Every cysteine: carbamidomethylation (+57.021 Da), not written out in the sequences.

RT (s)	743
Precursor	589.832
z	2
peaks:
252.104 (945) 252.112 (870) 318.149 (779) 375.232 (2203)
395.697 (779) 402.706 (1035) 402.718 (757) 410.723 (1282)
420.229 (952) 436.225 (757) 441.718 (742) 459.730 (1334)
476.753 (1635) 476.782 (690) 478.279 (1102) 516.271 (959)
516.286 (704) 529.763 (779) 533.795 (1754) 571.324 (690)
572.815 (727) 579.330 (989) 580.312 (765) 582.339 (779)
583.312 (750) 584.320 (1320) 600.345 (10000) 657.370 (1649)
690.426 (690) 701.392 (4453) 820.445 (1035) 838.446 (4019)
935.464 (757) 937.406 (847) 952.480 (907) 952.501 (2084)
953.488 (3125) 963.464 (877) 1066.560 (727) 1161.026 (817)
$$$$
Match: IINHTPQLSR
Match probability: 0.99
Modifications: none
Chemical formula: C51H87N17O15
Monoisotopic mass: 1177.6568 Da
Share of listed intensity explained: 55%
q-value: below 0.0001
Source protein: Neutrophil collagenase (Mmp8, O70138)
Precursor neutral mass: 1177.649 Da
Residues the ladder does not order: P6-Q7, L8-R10
Peak labels: {"600.35": "y5", "701.39": "y6", "838.45": "y7", "375.23": "y3", "952.50": "y8", "476.75": "y8++", "410.72": "y7-H2O++", "478.28": "b4", "820.45": "y7-H2O", "579.33": "b5", "582.34": "y5-H2O", "402.72": "b7++", "935.46": "y8-NH3", "583.31": "y5-NH3"}

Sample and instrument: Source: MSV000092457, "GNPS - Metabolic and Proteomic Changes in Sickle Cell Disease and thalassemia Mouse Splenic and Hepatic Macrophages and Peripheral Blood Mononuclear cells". organism=Mus musculus. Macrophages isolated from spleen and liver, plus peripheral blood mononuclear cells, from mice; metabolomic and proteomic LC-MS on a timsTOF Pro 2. The sample: material: spleen macrophages; health: beta-thalassemia; genotype: Hbbth3/+ (heterozygous beta1/beta2 globin deletion). The sample was digested using trypsin. Analysis was carried out on timsTOF Pro 2.